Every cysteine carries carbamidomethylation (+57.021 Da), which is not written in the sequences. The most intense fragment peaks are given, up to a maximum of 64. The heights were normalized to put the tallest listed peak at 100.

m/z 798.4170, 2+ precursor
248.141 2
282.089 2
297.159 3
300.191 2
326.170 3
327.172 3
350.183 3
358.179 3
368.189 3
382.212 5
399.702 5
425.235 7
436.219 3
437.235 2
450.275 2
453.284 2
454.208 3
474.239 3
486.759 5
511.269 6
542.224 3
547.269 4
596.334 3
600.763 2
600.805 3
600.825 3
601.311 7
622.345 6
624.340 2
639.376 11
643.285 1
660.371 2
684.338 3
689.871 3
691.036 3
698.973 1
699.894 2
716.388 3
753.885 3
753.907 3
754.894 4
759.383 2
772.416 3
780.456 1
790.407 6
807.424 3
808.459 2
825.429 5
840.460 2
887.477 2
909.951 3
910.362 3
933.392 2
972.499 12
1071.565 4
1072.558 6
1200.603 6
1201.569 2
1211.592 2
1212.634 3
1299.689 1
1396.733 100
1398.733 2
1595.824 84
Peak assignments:
y5 511.269
y6 +K 639.376
y8 +AD 825.429
y9 +F 972.499
y9++ 486.759
y10 +V 1071.565
y11 +E 1200.603
y11++ 600.805
y12 +V 1299.689
y13 +P 1396.733
b3 +AQP 297.159
b6 +VEV 624.340
y6-NH3 622.345
y8-H2O 807.424
y13-H2O++ 689.871
y14-H2O++ 753.885
p 1595.824
int. PVE 326.170
Proposed peptide: AQPVEVFADKGAHAR
Estimated confidence: 0.99
Calculated monoisotopic mass: 1594.8216 Da
Cleavages seen: 8 of 14
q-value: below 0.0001
From protein: Glutathione synthetase (gshB, Q9ABS9)
Position in protein: 55-69
Taxon: Caulobacter vibrioides
Precursor neutral mass: 1594.819 Da

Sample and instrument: Sample species: Caulobacter vibrioides NA1000. For digestion, trypsin was used. Acquisition instrument: timsTOF Pro.